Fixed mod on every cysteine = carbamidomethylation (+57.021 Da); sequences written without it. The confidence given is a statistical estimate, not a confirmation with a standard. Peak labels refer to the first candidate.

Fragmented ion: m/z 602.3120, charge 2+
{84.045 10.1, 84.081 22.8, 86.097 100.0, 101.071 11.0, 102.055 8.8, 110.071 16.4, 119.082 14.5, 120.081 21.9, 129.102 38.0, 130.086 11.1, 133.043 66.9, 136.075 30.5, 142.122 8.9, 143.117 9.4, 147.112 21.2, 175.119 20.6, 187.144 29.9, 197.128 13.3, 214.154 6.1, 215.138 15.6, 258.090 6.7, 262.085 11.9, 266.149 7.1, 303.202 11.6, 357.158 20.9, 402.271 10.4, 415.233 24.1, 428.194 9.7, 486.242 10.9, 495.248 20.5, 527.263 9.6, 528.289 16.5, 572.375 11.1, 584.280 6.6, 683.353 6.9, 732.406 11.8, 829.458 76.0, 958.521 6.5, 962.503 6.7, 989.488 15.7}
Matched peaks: {"147.112": "y1 +K", "303.202": "y3 +GV", "402.271": "y4 +V", "572.375": "y6 +GL", "732.406": "y7 +C", "829.458": "y8 +P", "415.233": "y8^2+", "989.488": "y9 +C", "495.248": "y9^2+", "215.138": "b2 +IT", "129.102": "y1-H2O", "130.086": "y1-NH3", "197.128": "b2-H2O", "357.158": "b3-H2O", "187.144": "a2", "258.090": "internal-CP", "262.085": "internal-TC", "428.194": "internal-PCGL", "527.263": "internal-PCGLV", "584.280": "internal-PCGLVG", "84.081": "K-NH3 immonium", "86.097": "L/I immonium", "133.043": "C(cam) immonium"}
Peptide matches:
- ITCPCGLVGVK [high, 99%]
Error: -4.7 ppm
Matched intensity: 73%
Bonds covered: 7 of 10
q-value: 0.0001
From protein: Flavin reductase-like, FMN-binding protein (Moth_2205, Q2RGE5)
Taxon: Moorella thermoacetica
Stretches of unproven order: I1-T2, G6-L7, G9-V10

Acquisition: In terms of species, the sample is from Moorella thermoacetica ATCC 39073. The sample: strain: ATCC 39073; material: spores; treatment: sporulation at 55 °C; medium: meat liver agar; extract: total spore protein extract. Protease used: trypsin. MS/MS on Exactive Plus, fragmentation by HCD.